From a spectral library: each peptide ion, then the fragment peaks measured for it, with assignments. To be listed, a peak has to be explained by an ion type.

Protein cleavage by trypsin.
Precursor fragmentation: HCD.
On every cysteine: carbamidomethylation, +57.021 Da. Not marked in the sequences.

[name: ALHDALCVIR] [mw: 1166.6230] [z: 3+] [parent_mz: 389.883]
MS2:
86.097 100 immonium L/I
387.272 60 y3
175.119 57 y1
547.303 53 y4
288.203 50 y2
133.043 48 immonium C(cam)
508.252 45 b5
110.072 40 immonium H
437.215 34 b4
253.094 21 internal HD
232.112 15 internal CV-CO
271.177 15 y2-NH3
621.336 13 b6
324.131 11 internal HDA
322.188 10 b3
480.258 9 a5
260.106 9 internal CV
185.165 9 internal VI-CO
530.277 8 y4-NH3
158.093 7 y1-NH3
88.040 6 immonium D
157.134 5 a2
593.340 5 a6
251.150 4 internal LH
304.177 4 b3-H2O
274.155 4 y4 2+
366.178 4 internal LHD
112.087 4 immonium R-NH3
213.159 3 internal VI
Chance of being right: 0.99

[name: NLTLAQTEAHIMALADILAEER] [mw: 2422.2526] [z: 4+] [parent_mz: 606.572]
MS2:
504.242 100 y4
617.325 55 y5
200.140 40 a2
304.161 32 y2
433.205 28 y3
228.134 23 b2
175.119 14 y1
311.171 14 b3-H2O
845.444 13 y7
916.462 12 y8
730.424 11 y6
329.182 10 b3
424.253 9 b4-H2O
540.281 9 b10 2+
697.868 8 b13 2+
286.148 6 y2-H2O
Chance of being right: 0.99

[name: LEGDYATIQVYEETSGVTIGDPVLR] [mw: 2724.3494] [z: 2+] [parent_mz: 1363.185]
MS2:
484.325 100 y4
1635.839 49 y15
1862.946 36 y17
1734.884 21 y16
2077.103 18 y19
1473.763 16 y14 isotope
732.325 16 b7-H2O
656.370 15 y6
1214.677 15 y12
1472.758 14 y14
870.506 13 y8
1343.718 13 y13
1845.938 11 y17-NH3
1976.058 11 y18
1026.588 10 y10
750.332 10 b7
845.407 9 b8-H2O
1090.559 9 b10
769.460 9 y7
863.412 9 b8
1113.616 8 y11
974.465 7 b9-NH3
415.184 5 b4
Chance of being right: 0.99

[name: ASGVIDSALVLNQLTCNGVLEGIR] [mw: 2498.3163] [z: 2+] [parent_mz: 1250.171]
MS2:
1586.834 100 y14
1473.749 84 y13
1685.914 59 y15
1118.561 43 y10
345.225 42 y3
315.166 32 b4
701.345 31 b8
1798.981 31 y16
1359.707 31 y12
587.352 29 y5
1231.647 26 y11
216.099 22 b3
175.119 21 y1
287.172 21 a4
857.484 20 y8
814.431 20 b9
1017.522 19 y9
683.336 18 b8-H2O
743.439 13 y7
796.414 12 b9-H2O
387.188 11 internal IDSA
543.278 10 b6
198.088 10 b3-H2O
474.268 10 y4
630.310 9 b7
228.134 6 internal LN
Chance of being right: 0.99